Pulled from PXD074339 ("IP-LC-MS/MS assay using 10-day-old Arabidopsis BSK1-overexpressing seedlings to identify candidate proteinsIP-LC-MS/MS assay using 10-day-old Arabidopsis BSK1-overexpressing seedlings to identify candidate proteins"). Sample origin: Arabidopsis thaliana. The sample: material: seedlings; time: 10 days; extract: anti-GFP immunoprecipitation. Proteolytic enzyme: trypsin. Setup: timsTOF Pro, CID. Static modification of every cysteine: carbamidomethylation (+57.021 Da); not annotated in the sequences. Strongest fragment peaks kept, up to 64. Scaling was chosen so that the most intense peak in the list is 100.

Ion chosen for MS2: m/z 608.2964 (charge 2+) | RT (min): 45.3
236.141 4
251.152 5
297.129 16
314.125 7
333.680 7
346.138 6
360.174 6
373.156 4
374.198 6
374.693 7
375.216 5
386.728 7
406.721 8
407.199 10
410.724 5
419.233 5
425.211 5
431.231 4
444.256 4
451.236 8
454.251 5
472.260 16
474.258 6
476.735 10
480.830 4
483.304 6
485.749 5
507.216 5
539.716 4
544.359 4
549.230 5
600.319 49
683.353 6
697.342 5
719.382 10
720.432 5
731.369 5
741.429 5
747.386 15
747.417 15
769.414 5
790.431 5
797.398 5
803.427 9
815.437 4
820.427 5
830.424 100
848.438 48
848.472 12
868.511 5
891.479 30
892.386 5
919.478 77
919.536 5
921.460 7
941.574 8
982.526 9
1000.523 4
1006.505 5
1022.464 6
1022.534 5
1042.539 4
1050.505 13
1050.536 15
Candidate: RVSEQFTAMF
Match confidence: 0.99
PTMs: none
Calculated monoisotopic mass: 1214.5754 Da
Precursor mass error: +2.3 ppm
Intensity explained: 54%
Bonds covered: 6 of 9
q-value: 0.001
Neutral mass: 1214.578 Da
Fragment ions:
y2+ 297.129
b6++ 374.198
b8-H2O++ 451.236
b4-H2O+ 454.251
b4+ 472.260
b5+ 600.319
b6+ 747.386
b7-H2O+ 830.424
b7+ 848.438
a8+ 891.479
b8+ 919.478
b9+ 1050.505